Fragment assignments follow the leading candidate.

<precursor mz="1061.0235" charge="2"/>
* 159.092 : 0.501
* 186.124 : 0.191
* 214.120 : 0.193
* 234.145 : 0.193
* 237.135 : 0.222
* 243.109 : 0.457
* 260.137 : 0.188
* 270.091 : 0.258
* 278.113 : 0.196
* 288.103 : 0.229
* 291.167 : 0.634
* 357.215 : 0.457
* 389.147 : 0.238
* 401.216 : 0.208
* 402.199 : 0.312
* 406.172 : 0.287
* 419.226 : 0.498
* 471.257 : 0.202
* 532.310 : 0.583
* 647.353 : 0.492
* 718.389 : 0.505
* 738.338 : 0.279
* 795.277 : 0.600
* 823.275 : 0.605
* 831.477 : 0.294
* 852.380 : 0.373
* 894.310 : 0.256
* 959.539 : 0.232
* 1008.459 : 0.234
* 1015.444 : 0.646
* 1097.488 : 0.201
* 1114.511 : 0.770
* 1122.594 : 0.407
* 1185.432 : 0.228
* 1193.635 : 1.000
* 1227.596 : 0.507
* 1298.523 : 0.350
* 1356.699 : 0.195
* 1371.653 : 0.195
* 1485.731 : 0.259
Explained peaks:
237.135  b2 +HV
738.338  b6
852.380  b7 +N
1015.444  b8 +Y
1114.511  b9 +V
1227.596  b10 +I
1371.653  b12 +SG
243.109  y2-H2O
406.172  y3-H2O
1097.488  b9-NH3
357.215  internal VISG
Top candidate: HVC(+57.02)NNLNYVISGINVYNQ [0.85]
PTMs: carbamidomethylation on C3
Chemical formula: C92H141N27O29S
Monoisotopic mass: 2120.0109 Da
Precursor error: +10.1 ppm
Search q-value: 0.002
Protein's organism: Bombyx mori
Cleavage: one end was not made by the enzyme

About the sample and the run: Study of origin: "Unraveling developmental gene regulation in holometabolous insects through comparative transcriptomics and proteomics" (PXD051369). Source species: Bombyx mori. Sample conditions: material: whole animal; time: egg, freshly laid (white); stage: egg. Digestion: trypsin. Fragmentation by HCD; spectra measured on Orbitrap Exploris 480.